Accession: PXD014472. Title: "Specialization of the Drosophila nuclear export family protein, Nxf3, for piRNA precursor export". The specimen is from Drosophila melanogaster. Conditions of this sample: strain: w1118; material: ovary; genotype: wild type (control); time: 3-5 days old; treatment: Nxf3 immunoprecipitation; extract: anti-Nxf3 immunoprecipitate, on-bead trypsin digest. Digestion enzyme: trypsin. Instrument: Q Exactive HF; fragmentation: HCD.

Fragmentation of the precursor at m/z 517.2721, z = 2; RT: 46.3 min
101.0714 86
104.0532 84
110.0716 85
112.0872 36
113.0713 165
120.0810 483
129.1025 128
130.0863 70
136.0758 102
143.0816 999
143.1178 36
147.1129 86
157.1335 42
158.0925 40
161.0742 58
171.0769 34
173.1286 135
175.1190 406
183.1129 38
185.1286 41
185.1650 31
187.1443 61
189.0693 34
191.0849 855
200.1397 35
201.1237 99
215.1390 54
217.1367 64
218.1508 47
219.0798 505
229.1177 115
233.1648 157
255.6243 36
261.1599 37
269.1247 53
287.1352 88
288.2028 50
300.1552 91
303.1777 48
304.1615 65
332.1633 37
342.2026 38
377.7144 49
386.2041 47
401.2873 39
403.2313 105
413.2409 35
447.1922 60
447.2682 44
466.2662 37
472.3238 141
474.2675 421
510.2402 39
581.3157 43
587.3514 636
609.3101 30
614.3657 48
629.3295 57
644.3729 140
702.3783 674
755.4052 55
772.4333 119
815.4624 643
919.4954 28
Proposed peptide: SMLDIAVER, 0.99
PTMs: none | Molecular formula: C43H76N12O15S | Mass error: +2.2 ppm | Bonds covered: 7 of 8 | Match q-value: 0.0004 | Protein: 18S rRNA (guanine-N(7))-methyltransferase (Dmel\CG10903, Q9VHW6) | Protein positions: 84-92 | Taxon: Drosophila melanogaster | Order not fixed by the main ion series: S1-M2
Fragment annotation:
imm(M): 104.0532
imm(R-NH3): 112.0872
internal IA-CO: 157.1335
y1-NH3: 158.0925
y1: 175.1190
internal IA: 185.1286
a2: 191.0849
internal LD-CO: 201.1237
b2: 219.0798
internal LD: 229.1177
y2-NH3: 287.1352
internal DIA: 300.1552
y2: 304.1615
b3: 332.1633
internal LDI: 342.2026
y3-NH3: 386.2041
y3: 403.2313
internal LDIA: 413.2409
b4: 447.1922
y4: 474.2675
y5: 587.3514
y6: 702.3783
y7: 815.4624